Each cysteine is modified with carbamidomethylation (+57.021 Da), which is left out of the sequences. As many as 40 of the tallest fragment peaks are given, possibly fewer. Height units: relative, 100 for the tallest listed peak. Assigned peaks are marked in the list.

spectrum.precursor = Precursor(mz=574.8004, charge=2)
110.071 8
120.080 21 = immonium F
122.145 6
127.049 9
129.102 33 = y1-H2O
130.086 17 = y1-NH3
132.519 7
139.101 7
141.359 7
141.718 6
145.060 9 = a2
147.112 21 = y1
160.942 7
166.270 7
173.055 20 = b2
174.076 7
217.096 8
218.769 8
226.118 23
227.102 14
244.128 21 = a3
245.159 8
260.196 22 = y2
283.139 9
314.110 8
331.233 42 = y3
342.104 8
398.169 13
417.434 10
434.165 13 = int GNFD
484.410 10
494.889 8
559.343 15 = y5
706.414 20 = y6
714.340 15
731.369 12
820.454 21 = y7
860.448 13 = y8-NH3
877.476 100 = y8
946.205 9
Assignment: DGVGNFDIALK [99%]
Modifications: none
Precursor error: -0.9 ppm
Matched intensity: 62%
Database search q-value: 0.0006
Protein match: AsmA family protein (Fjoh_1716, A5FJ68)
Protein positions: 125-135

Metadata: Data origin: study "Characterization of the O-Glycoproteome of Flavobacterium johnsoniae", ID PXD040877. Sample origin: Flavobacterium johnsoniae UW101. The study characterises the O-glycoproteome of the gliding Bacteroidota bacterium Flavobacterium johnsoniae, identifying glycosylation sites and the major glycan structure. Cells were fractionated into membrane (cell envelope), soluble and culture fluid fractions. Each fraction was separated by SDS-PAGE into 12 bands and analysed. Experimental condition: strain: UW101; extract: SDS-PAGE gel bands, trypsin digest. Enzyme: trypsin. Mass spectrometer: Orbitrap Fusion Lumos.